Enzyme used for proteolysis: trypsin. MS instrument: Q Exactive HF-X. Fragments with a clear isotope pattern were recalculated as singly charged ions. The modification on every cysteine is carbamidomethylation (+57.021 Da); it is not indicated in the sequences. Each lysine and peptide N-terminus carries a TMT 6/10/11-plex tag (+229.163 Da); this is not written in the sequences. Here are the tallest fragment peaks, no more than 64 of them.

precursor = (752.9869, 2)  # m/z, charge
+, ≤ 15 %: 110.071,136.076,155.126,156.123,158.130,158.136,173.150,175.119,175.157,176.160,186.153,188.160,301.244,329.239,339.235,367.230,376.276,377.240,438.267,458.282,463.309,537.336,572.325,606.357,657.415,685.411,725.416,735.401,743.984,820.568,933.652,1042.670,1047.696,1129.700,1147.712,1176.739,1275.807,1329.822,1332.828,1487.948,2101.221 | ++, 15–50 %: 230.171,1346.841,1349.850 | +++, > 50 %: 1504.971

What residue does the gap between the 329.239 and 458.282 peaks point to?
The separation is 129.043, consistent with glutamate (E) at residue mass 129.043.

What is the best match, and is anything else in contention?
VENLKSK
Confidence: 99%
Other possibilities: none in contention

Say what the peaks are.
230.17 = cleaved tag, 301.24 = a1, 329.24 = b1, 376.28 = y1, 458.28 = b2, 463.31 = y2, 572.33 = b3, 657.42 = a4, 685.41 = b4, 743.98 = prec-H2O²⁺, 820.57 = y3, 933.65 = y4, 1042.67 = b5, 1047.70 = y5, 1129.70 = b6, 1176.74 = y6, 1504.97 = prec

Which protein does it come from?
Tumor protein D52 (TPD52, P55327), residues 181 to 187.

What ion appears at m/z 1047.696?
That peak, m/z 1047.696, is y5: the last 5 residues (NLKSK), charge 1+.

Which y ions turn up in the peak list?
y1, y2, y3, y4, y5 and y6.